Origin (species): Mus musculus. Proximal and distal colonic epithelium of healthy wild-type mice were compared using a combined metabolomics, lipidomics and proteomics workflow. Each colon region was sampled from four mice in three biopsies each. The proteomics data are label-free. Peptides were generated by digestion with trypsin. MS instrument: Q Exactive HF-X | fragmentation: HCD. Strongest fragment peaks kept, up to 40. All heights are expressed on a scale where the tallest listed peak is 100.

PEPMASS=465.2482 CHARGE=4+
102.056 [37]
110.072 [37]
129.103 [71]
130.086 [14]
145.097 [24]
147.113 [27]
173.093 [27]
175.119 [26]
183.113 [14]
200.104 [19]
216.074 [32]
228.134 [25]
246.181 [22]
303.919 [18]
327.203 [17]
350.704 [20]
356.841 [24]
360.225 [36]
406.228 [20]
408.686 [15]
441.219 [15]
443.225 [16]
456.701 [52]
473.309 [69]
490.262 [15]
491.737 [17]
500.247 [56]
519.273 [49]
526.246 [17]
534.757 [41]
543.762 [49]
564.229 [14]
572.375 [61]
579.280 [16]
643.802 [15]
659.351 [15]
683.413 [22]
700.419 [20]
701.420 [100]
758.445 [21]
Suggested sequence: KKSPSENGGNSAEVLNVK
Confidence: firm
Could also be: none
PTMs: none | Theoretical neutral mass: 1856.9592 Da | Explained intensity: 59% | Neutral mass: 1856.964 Da | Residues the ladder does not order: S3-G9
Peak labels: 102.056 imm. E, 129.103 b2(2+), 130.086 y1-NH3, 147.113 y1, 228.134 internal LN, 246.181 y2, 327.203 b3-NH3, 360.225 y3, 443.225 b9(2+), 473.309 y4, 491.737 b10-NH3(2+), 500.247 b10(2+), 534.757 b11-H2O(2+), 543.762 b11(2+), 572.375 y5, 579.280 b12(2+), 643.802 b13(2+), 683.413 y6-H2O, 701.420 y6